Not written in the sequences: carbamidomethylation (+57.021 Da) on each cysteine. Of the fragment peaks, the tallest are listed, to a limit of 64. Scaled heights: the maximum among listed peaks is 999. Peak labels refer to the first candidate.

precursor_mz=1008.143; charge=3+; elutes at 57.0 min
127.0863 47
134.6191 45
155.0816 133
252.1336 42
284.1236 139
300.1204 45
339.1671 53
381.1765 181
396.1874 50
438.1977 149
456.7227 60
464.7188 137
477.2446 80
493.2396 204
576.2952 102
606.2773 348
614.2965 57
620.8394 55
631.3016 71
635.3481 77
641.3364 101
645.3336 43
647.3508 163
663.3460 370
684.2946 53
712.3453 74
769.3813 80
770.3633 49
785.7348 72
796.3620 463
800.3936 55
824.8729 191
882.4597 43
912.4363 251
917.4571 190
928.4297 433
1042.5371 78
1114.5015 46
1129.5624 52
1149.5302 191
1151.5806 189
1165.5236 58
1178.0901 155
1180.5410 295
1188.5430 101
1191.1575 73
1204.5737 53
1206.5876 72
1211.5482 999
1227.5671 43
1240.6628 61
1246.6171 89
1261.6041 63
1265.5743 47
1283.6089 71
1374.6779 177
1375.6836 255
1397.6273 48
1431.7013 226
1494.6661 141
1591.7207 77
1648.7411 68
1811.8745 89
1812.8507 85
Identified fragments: [(127.09, "int(GP-28)"), (155.08, "int(GP)"), (252.13, "int(GPP)"), (284.12, "int(PGE)"), (300.12, "int(GEP[+15.9949])"), (381.18, "int(PPGE)"), (438.20, "int(PGEPG)"), (464.72, "y(10)^2"), (477.24, "int(PPGAPG)"), (493.24, "int(P[+15.9949]GPPGA)"), (606.28, "y(13)^2"), (635.35, "a(8)"), (645.33, "b(8)-18"), (663.35, "b(8)"), (796.36, "y(17)^2"), (824.87, "y(18)^2"), (928.43, "y(10)"), (1042.54, "b(12)"), (1114.50, "y(12)"), (1180.54, "y(25)^2"), (1211.55, "y(13)"), (1246.62, "b(14)"), (1374.68, "b(15)"), (1375.68, "b(15) M+1"), (1431.70, "b(16)"), (1494.67, "y(16)"), (1591.72, "y(17)"), (1648.74, "y(18)"), (1811.87, "b(20)")]
Interpretation: GLP[+15.9949]GPPGAPGPQGFQGPPGEPGEP[+15.9949]GGSGPMGPR
Posterior probability: 20%
Alternative assignments: GLPGPP[+15.9949]GAPGPQGFQGPPGEPGEP[+15.9949]GGSGPMGPR, probability 20%
Same sequence; the site is what is uncertain.
Measured neutral mass: 3021.407 Da

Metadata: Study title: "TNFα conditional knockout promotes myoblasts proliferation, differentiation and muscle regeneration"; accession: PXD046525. Sampled organism(s): Mus musculus. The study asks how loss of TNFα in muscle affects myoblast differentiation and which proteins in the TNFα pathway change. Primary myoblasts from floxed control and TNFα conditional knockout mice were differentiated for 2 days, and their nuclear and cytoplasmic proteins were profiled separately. Experimental condition: material: primary myoblasts; genotype: floxed control (Tnf flox); time: 2 days differentiation; extract: nuclear protein fraction. enzyme=trypsin. Acquired on Orbitrap Exploris 480 with HCD.